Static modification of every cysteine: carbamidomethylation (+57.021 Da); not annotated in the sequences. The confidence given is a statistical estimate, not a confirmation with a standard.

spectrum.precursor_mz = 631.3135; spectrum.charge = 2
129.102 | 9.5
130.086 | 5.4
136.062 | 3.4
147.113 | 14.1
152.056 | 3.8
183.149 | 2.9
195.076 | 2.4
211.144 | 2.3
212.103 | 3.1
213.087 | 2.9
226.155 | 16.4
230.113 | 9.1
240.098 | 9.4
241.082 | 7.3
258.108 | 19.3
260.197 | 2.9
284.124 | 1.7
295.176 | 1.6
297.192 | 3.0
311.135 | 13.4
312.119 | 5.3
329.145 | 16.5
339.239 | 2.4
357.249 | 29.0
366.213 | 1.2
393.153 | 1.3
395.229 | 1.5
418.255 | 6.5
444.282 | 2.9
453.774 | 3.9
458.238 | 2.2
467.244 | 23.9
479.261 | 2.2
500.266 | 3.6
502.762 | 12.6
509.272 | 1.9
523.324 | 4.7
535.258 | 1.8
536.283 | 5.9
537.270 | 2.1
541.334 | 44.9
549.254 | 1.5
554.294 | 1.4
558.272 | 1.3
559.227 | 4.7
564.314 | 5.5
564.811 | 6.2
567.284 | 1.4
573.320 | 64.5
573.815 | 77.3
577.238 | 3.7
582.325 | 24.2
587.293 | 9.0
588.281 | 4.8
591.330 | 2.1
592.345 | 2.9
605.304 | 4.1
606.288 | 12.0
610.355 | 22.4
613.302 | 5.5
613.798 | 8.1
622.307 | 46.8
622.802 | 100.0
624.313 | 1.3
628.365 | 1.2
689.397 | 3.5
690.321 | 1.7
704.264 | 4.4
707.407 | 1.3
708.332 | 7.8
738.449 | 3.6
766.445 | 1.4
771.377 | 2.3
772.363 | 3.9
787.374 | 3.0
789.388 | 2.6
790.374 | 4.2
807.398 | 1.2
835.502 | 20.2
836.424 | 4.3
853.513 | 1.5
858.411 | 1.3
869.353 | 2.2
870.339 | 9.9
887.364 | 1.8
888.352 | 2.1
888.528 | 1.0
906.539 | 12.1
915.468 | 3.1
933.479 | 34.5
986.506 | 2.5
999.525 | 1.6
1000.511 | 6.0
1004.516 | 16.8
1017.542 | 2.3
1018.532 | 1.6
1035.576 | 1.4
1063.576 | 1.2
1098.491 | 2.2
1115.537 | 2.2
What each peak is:
y1-H2O	129.102
y1-NH3	130.086
y1	147.113
internal PL-CO	183.149
internal PL	211.144
internal PK	226.155
a2	230.113
b2-H2O	240.098
b2-NH3	241.082
b2	258.108
y2	260.197
internal APK	297.192
b3-H2O	311.135
b3-NH3	312.119
b3	329.145
y3-H2O	339.239
y3	357.249
internal PKS(ph)	393.153
internal PSPL	395.229
y8-H3PO4^2	418.255
y4	444.282
y9-H3PO4^2	453.774
y8-H2O^2	458.238
y8^2	467.244
y9^2	502.762
b10-H3PO4^2	509.272
y5-H2O	523.324
b5-H2O	536.283
b5-NH3	537.270
y5	541.334
b10-H2O^2	549.254
b5	554.294
y10^2	567.284
internal PKS(ph)PS	577.238
prec-H3PO4^2	582.325
y6-H3PO4	610.355
prec-H2O^2	622.307
prec-NH3^2	622.802
y6-H2O	690.321
b6-NH3	704.264
y6	708.332
y7-H3PO4	738.449
b8-H3PO4	807.398
y8-H3PO4	835.502
y7	836.424
b8-H2O	887.364
b8-NH3	888.352
y9-H3PO4	906.539
y8-H2O	915.468
y8	933.479
y9-H2O	986.506
y9	1004.516
b10-H3PO4	1017.542
b10-H3PO4 M+1	1018.532
y10-H3PO4	1035.576
b10-NH3	1098.491
Candidates:
* QEAPKS(ph)PSPLK (confidence 0.99)
Modifications: phosphorylation on S6
Elemental formula: C52H89N14O20P
Cleavages seen: 10 of 10
Neutral mass: 1260.612 Da
Stretches of unproven order: none

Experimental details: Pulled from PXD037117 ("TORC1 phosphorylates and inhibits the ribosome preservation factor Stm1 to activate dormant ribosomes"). The study's record names Saccharomyces cerevisiae and Homo sapiens. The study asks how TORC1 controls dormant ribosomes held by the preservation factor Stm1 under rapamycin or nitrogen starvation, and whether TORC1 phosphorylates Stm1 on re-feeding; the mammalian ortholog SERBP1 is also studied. Recorded for this sample: extract: phosphopeptides (Fe(III)-IMAC enrichment). Mass spectrometer used: Orbitrap Fusion Lumos.